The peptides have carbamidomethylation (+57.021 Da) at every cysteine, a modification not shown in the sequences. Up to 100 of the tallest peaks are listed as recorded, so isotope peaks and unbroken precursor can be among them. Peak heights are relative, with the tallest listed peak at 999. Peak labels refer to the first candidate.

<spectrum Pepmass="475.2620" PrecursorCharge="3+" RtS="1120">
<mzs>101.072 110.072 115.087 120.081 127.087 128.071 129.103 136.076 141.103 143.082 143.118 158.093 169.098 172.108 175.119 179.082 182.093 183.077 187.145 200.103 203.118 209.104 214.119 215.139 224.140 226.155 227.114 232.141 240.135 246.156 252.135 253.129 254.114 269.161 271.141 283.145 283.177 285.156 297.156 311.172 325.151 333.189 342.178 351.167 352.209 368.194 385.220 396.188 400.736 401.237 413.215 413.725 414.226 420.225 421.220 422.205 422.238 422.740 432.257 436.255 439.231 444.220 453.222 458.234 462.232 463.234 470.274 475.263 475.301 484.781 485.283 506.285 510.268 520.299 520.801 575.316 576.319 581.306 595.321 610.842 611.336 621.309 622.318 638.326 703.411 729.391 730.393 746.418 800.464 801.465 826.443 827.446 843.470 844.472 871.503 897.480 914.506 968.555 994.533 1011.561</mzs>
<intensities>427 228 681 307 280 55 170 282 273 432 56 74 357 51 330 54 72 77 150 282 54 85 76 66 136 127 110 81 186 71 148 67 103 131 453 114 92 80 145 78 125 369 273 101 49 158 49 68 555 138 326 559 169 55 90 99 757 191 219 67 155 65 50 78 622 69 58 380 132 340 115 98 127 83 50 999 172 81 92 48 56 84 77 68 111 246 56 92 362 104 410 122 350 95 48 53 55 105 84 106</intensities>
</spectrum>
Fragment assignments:
m/z 101.072: immonium Q
m/z 115.087: a2
m/z 141.103: internal-AP-CO
m/z 143.082: b2
m/z 158.093: y1-NH3
m/z 169.098: internal-AP
m/z 172.108: internal-AQ-CO
m/z 175.119: y1
m/z 200.103: internal-AQ
m/z 240.135: internal-AAP
m/z 246.156: y2
m/z 253.129: b3-H2O
m/z 254.114: b3-NH3
m/z 269.161: internal-PK[Carbamyl]
m/z 271.141: b3
m/z 311.172: internal-AAPA
m/z 325.151: b4-NH3
m/z 333.189: y3
m/z 342.178: b4
m/z 368.194: internal-QAAP
m/z 385.220: a5
m/z 396.188: b5-NH3
m/z 413.215: b5
m/z 413.725: y7-NH3 2+
m/z 414.226: y7-NH3 2+ 13C
m/z 422.238: y7 2+
m/z 422.740: y7 2+ 13C
m/z 444.220: y4-H2O
m/z 462.232: y4
m/z 463.234: y4 13C
m/z 475.263: precursor 3+
m/z 506.285: y9 2+
m/z 510.268: b6
m/z 575.316: y5
m/z 576.319: y5 13C
m/z 581.306: b7
m/z 729.391: y6-NH3
m/z 730.393: y6-NH3 13C
m/z 746.418: y6
m/z 826.443: y7-NH3
m/z 827.446: y7-NH3 13C
m/z 843.470: y7
m/z 844.472: y7 13C
m/z 897.480: y8-NH3
m/z 914.506: y8
m/z 994.533: y9-NH3
m/z 1011.561: y9
Proposed sequence: AAQAAPAPK[Carbamyl]LESAR [0.90]
Error: +4.4 ppm; Matched intensity: 63%; Backbone bonds with an ion: 12 of 13; From protein: Putative Outer membrane protein, OmpA/MotB family (NITINOP_3176, A0A0S4L0I5); Position in protein: 150-163

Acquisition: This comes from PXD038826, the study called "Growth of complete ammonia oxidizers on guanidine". Derived from Candidatus Nitrospira inopinata. The protease used was trypsin. For these measurements the instrument was Q Exactive HF and fragmentation was done by HCD.